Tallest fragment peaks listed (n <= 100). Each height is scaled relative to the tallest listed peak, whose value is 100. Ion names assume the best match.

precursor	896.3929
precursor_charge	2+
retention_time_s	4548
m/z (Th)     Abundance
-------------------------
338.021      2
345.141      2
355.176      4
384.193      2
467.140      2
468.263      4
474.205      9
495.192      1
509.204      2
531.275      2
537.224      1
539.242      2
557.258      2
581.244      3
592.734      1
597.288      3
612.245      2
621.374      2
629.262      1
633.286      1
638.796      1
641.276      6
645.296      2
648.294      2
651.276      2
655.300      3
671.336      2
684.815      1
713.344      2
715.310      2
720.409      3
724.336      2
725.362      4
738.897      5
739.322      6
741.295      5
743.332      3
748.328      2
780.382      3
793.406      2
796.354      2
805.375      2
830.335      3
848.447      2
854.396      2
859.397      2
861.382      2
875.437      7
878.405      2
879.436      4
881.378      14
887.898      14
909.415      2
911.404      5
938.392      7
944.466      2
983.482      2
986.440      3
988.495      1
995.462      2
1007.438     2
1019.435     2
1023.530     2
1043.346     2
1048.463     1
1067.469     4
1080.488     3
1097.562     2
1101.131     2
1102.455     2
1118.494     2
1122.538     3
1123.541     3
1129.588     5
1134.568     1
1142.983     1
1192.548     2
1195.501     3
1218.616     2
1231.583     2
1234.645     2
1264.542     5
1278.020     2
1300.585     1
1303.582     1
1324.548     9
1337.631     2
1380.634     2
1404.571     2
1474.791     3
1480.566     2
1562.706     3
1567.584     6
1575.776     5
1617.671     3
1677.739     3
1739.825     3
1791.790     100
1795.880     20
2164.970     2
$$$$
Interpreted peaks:
- 881.378: y6+
- 938.392: y7+ +G
- 1195.501: y9+ +QE
- 1324.548: y10+ +E
- 355.176: b3+ +APW
- 468.263: b4+ +I
- 725.362: b6+ +EQ
- 854.396: b7+ +E
- 1300.585: b11+
- 1617.671: b13+ +W(+15.99)D
- 474.205: y3-H2O+
- 887.898: precursor-NH3++
- 1791.790: precursor+
Peptide: APWIEQEGPEYW(+15.99)DR, probability 65%
Precursor neutral mass: 1790.771 Da

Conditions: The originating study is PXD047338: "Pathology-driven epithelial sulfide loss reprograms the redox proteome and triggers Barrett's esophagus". The sample analysed here came from Homo sapiens. Sample details: material: esophageal biopsy. Protease used: trypsin. Mass spectrometer: timsTOF Pro 2.